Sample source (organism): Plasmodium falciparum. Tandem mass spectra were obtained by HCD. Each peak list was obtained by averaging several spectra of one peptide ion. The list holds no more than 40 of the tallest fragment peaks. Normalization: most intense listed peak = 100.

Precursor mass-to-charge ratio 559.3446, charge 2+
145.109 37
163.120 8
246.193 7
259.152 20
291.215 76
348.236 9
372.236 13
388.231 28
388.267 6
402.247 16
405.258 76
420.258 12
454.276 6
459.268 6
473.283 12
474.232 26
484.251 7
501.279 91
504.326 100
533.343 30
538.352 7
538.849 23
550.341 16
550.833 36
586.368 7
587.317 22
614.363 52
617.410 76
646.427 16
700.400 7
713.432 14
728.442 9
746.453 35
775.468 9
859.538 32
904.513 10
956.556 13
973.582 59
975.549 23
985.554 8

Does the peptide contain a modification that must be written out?
Yes - an iTRAQ 4-plex tag on the N-terminus and an iTRAQ 4-plex tag on K7.

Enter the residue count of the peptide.
A total of 7 residues.

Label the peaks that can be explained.
y1 +K(itraq4)	291.22
y2 +N	405.26
y3 +V	504.33
y4 +I	617.41
y5 +E	746.45
y6 +L	859.54
b1 +(itraq4)-N	259.15
b2 +L	372.24
b3 +E	501.28
b4 +I	614.36
b5 +V	713.43
y2-NH3	388.23
y5-H2O	728.44
b3-NH3	484.25
a3	473.28
a4	586.37
prec-H2O 2+	550.34
prec-NH3 2+	550.83
tag ion	145.11

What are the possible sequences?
{"(itraq4)-NLEIVNK(itraq4)": "99%"}

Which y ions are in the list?
y1, y2, y3, y4, y5 and y6.

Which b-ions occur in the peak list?
b1, b2, b3, b4 and b5.